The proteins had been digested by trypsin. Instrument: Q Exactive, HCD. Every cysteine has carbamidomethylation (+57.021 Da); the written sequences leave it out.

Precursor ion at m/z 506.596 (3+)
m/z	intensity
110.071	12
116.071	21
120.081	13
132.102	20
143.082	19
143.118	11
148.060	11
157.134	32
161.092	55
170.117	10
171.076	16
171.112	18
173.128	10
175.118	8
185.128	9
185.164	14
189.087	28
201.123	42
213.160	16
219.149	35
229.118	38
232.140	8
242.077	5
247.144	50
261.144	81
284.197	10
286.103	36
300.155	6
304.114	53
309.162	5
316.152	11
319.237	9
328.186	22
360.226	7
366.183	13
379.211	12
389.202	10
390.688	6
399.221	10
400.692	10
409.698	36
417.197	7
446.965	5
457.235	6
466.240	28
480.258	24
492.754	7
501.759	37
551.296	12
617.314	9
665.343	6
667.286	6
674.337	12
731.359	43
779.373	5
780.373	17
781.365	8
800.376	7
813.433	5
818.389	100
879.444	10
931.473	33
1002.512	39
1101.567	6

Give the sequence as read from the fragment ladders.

Neutral mass 1516.766 Da (precursor m/z 506.596, 3+).

Stepping through the y ions from the C-terminus, beginning from water plus a proton (19.018):
y1 175.118: +156.100 = R
y2 232.140: +57.022 = G
y3 379.211: +147.071 = F
y4 480.258: +101.047 = T
y5 617.314: +137.056 = H
y6 674.337: +57.023 = G
y7 731.359: +57.022 = G
y8 818.389: +87.030 = S
y9 931.473: +113.084 = L/I
y10 1002.512: +71.039 = A
From the final y ion to the full peptide (MH+): 515.26 = a gap, left open

b fragments, read from the N-terminus, starting with one proton (1.007):
b2 189.087: +188.080 = a gap that could be G + M, or S + T
b3 304.114: +115.027 = D
b4 417.197: +113.083 = L/I

From b 417.197, y 1002.512 and the neutral mass: 99.07 = V

Reading, N- to C-terminus: [188.080 Da]DLVALSGGHTFGR (unresolved stretches are given as masses). L is written for L/I.

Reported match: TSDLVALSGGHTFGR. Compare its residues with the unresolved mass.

- TS: calculated 188.080, observed 188.080
The peptide's calculated mass is 1516.763 Da.

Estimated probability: 99%
Assignments: 110.07 is imm. H, 120.08 is imm. F, 143.12 is internal-VA-CO, 157.13 is internal-AL-CO, 161.09 is a2, 171.08 is b2-H2O, 171.11 is internal-VA, 173.13 is internal-LS-CO, 175.12 is y1, 185.13 is internal-AL, 185.16 is internal-LV-CO, 189.09 is b2, 201.12 is internal-LS, 213.16 is internal-LV, 229.12 is internal-DL, 232.14 is y2, 284.20 is internal-LVA, 286.10 is b3-H2O, 300.16 is y5-H2O 2+, 304.11 is b3, 309.16 is y5 2+, 316.15 is internal-SDL, 328.19 is internal-DLV, 366.18 is y7 2+, 379.21 is y3, 389.20 is a4, 399.22 is internal-DLVA, 400.69 is y8-H2O 2+, 409.70 is y8 2+, 417.20 is b4, 457.24 is y9-H2O 2+, 466.24 is y9 2+, 480.26 is y4, 492.75 is y10-H2O 2+, 501.76 is y10 2+, 551.30 is y11 2+, 617.31 is y5, 665.34 is y13 2+, 674.34 is y6, 731.36 is y7, 800.38 is y8-H2O, 818.39 is y8, 931.47 is y9, 1002.51 is y10